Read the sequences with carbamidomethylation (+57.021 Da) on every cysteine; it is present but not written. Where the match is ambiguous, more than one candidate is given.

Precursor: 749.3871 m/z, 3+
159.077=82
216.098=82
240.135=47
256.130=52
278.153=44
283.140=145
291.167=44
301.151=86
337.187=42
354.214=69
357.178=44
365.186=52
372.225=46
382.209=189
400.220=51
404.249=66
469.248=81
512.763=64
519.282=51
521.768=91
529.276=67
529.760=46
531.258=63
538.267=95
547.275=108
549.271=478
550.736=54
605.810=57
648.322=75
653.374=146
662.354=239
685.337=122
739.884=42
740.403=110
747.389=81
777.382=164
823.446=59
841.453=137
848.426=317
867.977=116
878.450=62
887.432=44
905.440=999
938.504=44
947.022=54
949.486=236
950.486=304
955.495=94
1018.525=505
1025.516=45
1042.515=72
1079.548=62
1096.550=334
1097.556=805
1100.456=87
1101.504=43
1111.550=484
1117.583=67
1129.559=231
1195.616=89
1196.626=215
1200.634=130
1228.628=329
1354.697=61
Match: [Carbamyl]-ATPRLASTNSSVLGADLPSSMK - 99%
Molecular formula: C93H160N28O34S | Calculated monoisotopic mass: 2245.1372 Da | Mass error: +1.0 ppm | Observed mass: 2245.139 Da | Residues the ladder does not order: A1-T2, P3-R4, L5-A6, P18-S19, M21-K22
Annotation:
- 278.15: y2
- 365.19: y3
- 549.27: y5
- 662.35: y6
- 777.38: y7
- 848.43: y8
- 905.44: y9
- 1018.53: y10
- 1117.58: y11
- 216.10: b2
- 469.25: b4
- 653.37: b6
- 740.40: b7
- 841.45: b8
- 955.50: b9
- 521.77: b10^2
- 1129.56: b11
- 1228.63: b12
- 531.26: y5-H2O
- 887.43: y9-H2O
- 823.45: b8-H2O
- 512.76: b10-H2O^2
- 1111.55: b11-H2O
- 605.81: b12-H2O^2
- 1200.63: a12
- 159.08: internal-AS
- 357.18: internal-LGAD

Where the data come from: Sample: Homo sapiens. Experimental condition: strain: U2OS; treatment: hydroxyurea; time: 2 h; extract: His10-SUMO-2 conjugate purification (denaturing). Peptides were generated by digestion with trypsin. Note that fragmentation was by HCD.